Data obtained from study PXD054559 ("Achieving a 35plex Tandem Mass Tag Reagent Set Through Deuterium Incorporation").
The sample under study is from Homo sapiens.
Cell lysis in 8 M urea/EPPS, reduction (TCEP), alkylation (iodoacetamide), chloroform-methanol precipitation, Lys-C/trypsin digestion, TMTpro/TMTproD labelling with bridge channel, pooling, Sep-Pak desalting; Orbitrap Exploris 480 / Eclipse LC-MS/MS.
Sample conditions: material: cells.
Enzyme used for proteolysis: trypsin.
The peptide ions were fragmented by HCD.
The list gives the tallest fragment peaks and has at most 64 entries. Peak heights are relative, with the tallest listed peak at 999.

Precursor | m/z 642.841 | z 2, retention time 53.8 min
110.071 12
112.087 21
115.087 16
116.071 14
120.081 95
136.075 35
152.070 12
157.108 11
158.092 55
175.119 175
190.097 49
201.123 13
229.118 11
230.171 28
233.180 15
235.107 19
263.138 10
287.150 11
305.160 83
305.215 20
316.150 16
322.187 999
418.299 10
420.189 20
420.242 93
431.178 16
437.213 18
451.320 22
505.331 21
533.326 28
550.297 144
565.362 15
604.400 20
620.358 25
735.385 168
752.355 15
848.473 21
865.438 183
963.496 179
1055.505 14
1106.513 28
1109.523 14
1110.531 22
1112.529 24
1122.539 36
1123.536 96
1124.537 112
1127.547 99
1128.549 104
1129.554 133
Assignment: [+304.2071]-DLSDLDFR
Match confidence: high
Other contenders: none close
Modifications: a TMTpro tag on the N-terminus
Formula: C50[13C]7H90N12[15N]2O19
Explained intensity: 71%
Backbone bonds with an ion: 7 of 7
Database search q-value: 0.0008
Taxon: Homo sapiens
Neutral mass: 1283.667 Da
Stretches of unproven order: none
Annotated peaks:
112.087 R-NH3 immonium
120.081 F immonium
157.108 y1-H2O
158.092 y1-NH3
175.119 y1
201.123 int. LS
229.118 int. DL
305.160 y2-NH3
305.215 whole tag
316.150 int. LSD
322.187 y2
420.189 y3-NH3
420.242 b1
431.178 int. SDLD
437.213 y3
505.331 a2
533.326 b2
550.297 y4
620.358 b3
735.385 b4
752.355 y6
848.473 b5
865.438 y7
963.496 b6